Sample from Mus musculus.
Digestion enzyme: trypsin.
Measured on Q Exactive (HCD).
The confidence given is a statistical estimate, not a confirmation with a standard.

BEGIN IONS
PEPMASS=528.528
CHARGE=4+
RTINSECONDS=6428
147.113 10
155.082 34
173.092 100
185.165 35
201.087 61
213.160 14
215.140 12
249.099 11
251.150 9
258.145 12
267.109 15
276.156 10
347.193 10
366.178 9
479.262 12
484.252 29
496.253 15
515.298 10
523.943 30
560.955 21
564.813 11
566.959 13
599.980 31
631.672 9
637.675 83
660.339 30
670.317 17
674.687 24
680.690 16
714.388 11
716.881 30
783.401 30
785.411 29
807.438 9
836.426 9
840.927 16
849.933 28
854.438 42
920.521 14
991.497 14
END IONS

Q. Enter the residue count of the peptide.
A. Residues: 19.

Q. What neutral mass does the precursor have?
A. 2110.083 Da. Working: subtract the proton mass 1.00728 from the m/z, then multiply by 4.

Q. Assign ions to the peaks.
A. 147.113 = y1+, 276.156 = y2+, 347.193 = y3+, 484.252 = y4+, 670.317 = y6+, 783.401 = y7+, 854.438 = y8+, 991.497 = y9+, 496.253 = y9++, 660.339 = y12++, 716.881 = y13++, 785.411 = y14++, 523.943 = y14+++, 849.933 = y15++, 566.959 = y15+++, 599.980 = y16+++, 637.675 = y17+++, 680.690 = y18+++, 201.087 = b2+, 258.145 = y2-H2O+, 836.426 = y8-H2O+, 840.927 = y15-H2O++, 173.092 = a2+, 185.165 = internal-LV-CO, 213.160 = internal-LV, 249.099 = internal-EH-H2O, 251.150 = internal-HI, 267.109 = internal-EH, 366.178 = internal-VEH, 479.262 = internal-LVEH

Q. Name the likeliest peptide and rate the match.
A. AELVEHISQLHALADHAEK (prob. 0.99)

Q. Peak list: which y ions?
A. y1, y2, y3, y4, y6, y7, y8, y9, y12, y13, y14, y15, y16, y17 and y18.